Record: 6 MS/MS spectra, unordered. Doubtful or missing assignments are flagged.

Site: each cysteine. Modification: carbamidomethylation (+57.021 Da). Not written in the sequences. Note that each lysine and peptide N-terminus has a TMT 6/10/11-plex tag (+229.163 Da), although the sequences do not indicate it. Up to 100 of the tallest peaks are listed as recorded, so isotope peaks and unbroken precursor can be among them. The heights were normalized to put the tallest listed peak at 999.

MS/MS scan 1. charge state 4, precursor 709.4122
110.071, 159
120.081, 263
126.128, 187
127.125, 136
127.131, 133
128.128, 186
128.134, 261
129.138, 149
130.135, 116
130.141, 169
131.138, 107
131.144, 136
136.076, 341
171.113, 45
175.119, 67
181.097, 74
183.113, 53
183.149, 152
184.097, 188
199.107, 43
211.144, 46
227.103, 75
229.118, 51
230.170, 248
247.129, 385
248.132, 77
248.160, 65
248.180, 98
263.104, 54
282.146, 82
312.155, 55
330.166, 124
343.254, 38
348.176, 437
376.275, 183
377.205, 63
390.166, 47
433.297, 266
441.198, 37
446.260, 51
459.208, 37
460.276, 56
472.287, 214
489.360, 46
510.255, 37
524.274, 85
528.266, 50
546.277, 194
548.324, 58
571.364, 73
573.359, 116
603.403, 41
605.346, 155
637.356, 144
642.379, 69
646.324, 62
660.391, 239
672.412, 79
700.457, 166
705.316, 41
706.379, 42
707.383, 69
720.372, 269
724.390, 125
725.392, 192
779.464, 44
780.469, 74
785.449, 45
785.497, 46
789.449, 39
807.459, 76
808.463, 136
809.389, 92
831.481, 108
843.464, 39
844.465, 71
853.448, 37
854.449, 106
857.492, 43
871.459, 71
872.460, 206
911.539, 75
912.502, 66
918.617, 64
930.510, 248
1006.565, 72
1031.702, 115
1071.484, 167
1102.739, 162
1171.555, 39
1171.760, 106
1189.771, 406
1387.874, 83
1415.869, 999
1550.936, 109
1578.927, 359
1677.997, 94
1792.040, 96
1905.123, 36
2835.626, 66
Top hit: unassigned
Neutral mass: 2833.620 Da

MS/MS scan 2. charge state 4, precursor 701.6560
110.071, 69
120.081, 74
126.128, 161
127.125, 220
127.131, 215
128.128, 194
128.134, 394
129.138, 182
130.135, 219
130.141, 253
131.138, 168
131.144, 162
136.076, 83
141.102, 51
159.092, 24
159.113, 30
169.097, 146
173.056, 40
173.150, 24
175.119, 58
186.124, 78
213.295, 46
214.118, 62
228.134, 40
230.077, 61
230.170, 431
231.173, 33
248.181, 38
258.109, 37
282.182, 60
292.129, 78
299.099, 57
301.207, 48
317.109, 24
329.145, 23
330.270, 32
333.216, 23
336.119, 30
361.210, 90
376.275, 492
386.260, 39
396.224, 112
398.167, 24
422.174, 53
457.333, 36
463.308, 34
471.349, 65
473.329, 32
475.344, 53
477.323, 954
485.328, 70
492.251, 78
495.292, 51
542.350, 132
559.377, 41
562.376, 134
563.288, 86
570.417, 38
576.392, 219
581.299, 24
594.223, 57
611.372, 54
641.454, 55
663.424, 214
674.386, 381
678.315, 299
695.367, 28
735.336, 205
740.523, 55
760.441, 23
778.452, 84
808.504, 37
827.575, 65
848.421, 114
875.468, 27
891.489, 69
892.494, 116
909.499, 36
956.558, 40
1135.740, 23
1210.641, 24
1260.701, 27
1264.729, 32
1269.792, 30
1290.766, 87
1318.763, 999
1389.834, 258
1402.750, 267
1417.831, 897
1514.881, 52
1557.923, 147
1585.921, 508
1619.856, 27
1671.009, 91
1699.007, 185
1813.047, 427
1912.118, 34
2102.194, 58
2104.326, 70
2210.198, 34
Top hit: no reliable match
Neutral mass: 2802.595 Da

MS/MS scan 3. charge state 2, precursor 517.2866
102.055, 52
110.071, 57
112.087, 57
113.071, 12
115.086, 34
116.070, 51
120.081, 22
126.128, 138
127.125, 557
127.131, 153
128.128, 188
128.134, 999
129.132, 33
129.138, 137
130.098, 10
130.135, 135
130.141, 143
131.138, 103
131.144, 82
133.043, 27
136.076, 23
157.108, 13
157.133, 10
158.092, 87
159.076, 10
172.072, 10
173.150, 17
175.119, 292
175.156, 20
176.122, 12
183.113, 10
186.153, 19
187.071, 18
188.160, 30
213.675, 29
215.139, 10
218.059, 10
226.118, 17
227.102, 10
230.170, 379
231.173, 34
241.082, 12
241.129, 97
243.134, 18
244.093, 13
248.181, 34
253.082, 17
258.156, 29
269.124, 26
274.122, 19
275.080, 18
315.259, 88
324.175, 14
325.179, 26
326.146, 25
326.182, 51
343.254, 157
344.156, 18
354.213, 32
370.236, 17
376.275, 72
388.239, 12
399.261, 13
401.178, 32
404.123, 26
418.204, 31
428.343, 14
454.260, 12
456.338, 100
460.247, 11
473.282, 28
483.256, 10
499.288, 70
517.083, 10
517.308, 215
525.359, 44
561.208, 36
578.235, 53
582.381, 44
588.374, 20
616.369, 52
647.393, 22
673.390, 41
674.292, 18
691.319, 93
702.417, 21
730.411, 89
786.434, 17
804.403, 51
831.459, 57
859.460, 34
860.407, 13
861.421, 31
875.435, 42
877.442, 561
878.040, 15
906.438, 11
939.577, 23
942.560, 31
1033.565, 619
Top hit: LLCGGER, 0.85 / something else, 0.15
Calculated mass: 1032.5589 Da; Matched intensity: 70%; Bonds covered: 6 of 6; Neutral mass: 1032.559 Da; Order not shown by the fragments: none
Peaks accounted for: 102.055 Imm-E, 112.087 Imm-R-NH3, 126.128 reporter, 127.125 reporter, 127.131 reporter, 128.128 reporter, 128.134 reporter, 129.132 reporter, 129.138 reporter, 130.135 reporter, 130.141 reporter, 131.138 reporter, 131.144 reporter, 133.043 Imm-C(cam), 157.108 y_1-H2O, 158.092 y_1-NH3, 175.119 y_1, 176.122 y_1 iso1, 230.170 tag ion, 231.173 tag ion iso1, 244.093 int GGE, 275.080 int CGG, 315.259 a_1, 343.254 b_1, 344.156 y_3-NH3, 401.178 y_4-NH3, 404.123 int CGGE, 418.204 y_4, 428.343 a_2, 456.338 b_2, 561.208 y_5-NH3, 578.235 y_5, 588.374 a_3, 616.369 b_3, 673.390 b_4, 674.292 y_6-NH3, 691.319 y_6, 702.417 a_5, 730.411 b_5, 831.459 a_6, 859.460 b_6, 1033.565 prec

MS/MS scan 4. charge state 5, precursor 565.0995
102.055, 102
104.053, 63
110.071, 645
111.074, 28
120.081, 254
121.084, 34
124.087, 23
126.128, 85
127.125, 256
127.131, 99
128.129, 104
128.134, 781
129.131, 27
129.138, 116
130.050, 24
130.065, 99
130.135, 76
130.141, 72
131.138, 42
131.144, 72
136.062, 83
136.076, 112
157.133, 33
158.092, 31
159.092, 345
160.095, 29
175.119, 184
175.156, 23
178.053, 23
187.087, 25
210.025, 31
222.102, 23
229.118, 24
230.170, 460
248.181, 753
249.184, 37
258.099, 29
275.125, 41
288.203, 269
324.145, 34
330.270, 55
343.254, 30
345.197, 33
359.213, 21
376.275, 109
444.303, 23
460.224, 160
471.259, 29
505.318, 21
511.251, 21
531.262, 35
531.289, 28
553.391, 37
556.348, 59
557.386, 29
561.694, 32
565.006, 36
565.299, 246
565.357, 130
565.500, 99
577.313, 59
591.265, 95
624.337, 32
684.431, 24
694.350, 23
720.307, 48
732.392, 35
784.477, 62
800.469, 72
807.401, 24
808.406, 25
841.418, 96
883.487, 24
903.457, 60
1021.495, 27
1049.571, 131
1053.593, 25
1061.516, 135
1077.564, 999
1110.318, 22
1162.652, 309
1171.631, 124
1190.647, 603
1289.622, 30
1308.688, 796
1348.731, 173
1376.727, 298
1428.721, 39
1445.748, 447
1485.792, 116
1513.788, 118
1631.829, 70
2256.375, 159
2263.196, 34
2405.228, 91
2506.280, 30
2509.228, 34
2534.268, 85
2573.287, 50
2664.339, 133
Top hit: no confident match
Neutral mass: 2820.461 Da

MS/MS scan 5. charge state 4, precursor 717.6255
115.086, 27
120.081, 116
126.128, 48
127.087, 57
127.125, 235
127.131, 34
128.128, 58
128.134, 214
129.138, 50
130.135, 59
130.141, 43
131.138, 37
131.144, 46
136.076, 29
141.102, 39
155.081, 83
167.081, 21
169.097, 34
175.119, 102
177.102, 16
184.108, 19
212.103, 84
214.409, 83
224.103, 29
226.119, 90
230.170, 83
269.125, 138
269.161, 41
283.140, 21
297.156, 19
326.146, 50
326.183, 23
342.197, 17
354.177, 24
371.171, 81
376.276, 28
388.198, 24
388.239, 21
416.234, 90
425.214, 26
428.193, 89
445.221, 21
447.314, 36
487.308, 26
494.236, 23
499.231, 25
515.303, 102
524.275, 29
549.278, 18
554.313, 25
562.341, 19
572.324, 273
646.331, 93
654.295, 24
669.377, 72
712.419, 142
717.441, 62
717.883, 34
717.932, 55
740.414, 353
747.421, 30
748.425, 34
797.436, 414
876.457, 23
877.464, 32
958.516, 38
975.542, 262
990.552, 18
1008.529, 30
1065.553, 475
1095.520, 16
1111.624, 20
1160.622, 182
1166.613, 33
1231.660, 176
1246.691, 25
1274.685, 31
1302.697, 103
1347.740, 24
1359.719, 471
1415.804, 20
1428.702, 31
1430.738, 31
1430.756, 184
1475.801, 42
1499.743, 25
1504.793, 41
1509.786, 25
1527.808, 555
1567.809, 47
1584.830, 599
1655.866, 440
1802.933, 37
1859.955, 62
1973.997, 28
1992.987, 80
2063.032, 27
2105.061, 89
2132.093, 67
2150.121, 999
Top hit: none found
Neutral mass: 2866.473 Da

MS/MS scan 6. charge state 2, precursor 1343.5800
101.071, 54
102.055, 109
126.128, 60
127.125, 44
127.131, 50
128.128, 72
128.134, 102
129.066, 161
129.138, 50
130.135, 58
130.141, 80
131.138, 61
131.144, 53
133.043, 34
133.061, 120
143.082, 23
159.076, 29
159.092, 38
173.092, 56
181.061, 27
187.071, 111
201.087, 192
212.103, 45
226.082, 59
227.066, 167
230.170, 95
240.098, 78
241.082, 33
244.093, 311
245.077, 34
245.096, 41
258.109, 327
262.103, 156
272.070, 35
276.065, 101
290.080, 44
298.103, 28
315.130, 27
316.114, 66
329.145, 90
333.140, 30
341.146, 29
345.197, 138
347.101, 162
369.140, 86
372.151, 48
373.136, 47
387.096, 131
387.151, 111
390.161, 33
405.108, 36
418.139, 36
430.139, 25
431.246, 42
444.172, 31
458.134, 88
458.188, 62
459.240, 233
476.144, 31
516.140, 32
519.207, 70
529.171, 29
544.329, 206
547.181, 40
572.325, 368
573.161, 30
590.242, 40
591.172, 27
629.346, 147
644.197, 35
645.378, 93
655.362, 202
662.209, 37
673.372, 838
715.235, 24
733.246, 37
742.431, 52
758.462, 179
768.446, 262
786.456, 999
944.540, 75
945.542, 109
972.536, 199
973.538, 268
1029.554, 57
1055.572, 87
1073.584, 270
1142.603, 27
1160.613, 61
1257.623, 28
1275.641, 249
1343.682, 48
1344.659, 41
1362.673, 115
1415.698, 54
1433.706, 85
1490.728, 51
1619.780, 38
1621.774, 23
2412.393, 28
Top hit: not identified
Neutral mass: 2685.145 Da

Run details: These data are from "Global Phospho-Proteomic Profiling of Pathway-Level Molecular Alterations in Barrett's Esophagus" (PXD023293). Biological source: Homo sapiens. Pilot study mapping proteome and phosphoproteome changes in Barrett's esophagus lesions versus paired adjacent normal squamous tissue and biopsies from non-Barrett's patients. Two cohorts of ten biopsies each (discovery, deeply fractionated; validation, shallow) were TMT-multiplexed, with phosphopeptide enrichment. Enzyme used for proteolysis: trypsin. Instrument used: Q Exactive HF-X. Where isotope peaks gave a fragment's charge, it was converted to its singly charged m/z.